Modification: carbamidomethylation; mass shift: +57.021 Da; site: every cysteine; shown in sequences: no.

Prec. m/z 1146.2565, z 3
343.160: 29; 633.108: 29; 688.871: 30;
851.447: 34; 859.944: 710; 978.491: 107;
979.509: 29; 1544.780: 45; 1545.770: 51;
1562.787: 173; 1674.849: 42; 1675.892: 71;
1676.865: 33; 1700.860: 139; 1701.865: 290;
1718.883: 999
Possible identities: {"ALQAAGPGRPAEGAWERPARTGLLTCFSWGPR": 0.60, "PVTPSPSLPSHSTQGGVAHLSPNRPTWVCGRR via the M+1 peak": 0.05}
Neutral mass: 3435.748 Da
Labelled peaks, assuming the first: 1718.883 (b17); 859.944 (b17++); 1701.865 (b17-NH3); 1562.787 (b16); 1700.860 (b17-H2O); 1545.770 (b16-NH3); 1544.780 (b16-H2O); 1674.849 (y31-NH3++); 851.447 (y15-NH3++)

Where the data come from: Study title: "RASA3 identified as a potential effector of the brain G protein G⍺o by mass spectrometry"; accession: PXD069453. The biological source of the sample is Mus musculus. The sample: material: whole brain lysate immunoprecipitate; treatment: control IgG IP; extract: gel plug in-gel tryptic digest. Digested with trypsin. Measurements were performed with Q Exactive Plus as the instrument.